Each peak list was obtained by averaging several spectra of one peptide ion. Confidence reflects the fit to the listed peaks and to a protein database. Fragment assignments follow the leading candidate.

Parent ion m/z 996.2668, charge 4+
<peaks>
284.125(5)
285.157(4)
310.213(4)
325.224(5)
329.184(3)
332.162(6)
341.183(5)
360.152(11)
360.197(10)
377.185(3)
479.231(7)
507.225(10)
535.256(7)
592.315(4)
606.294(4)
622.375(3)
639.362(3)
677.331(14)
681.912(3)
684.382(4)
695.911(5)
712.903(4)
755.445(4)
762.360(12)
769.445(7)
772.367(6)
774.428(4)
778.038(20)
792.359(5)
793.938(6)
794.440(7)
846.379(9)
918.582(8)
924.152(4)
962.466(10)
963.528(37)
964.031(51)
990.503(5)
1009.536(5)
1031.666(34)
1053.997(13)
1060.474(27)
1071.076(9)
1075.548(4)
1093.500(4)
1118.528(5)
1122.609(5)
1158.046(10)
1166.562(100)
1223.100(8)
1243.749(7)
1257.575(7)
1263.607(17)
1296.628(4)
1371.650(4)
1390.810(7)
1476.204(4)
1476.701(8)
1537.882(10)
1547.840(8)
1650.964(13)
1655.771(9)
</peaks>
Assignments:
mz,ion
535.256,y5
606.294,y6
677.331,y7
792.359,y8
962.466,y10
1075.548,y11
1053.997,y20^2
1166.562,y22^2
778.038,y22^3
1223.100,y23^2
1296.628,y24^2
1476.204,y27^2
325.224,b3
918.582,b9
1031.666,b10
1243.749,b12
622.375,b12^2
1390.810,b13
695.911,b13^2
1537.882,b14
769.445,b14^2
1650.964,b15
329.184,y3-H2O
1158.046,y22-NH3^2
285.157,int. NIG
310.213,int. PVL
360.152,int. PDF
507.225,int. PDFF
1476.701,y27^2 13C
Leading candidate: KPVPVLNIGLPDFFIPQGTQEEMRAELGLDAAGMEAK
Assignment confidence: high
Chemical formula: C178H285N45O54S2; Matched intensity: 53%; Cleavages seen: 14 of 36; Protein: 1-deoxy-D-xylulose-5-phosphate synthase (dxs, P77488); Residues whose order the peaks leave open: K1-V3, P4-G9, P11-D12, P16-Q17, G18-E26, G28-L29, G33-K37

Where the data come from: Species: Escherichia coli. For these spectra the fragmentation method was HCD.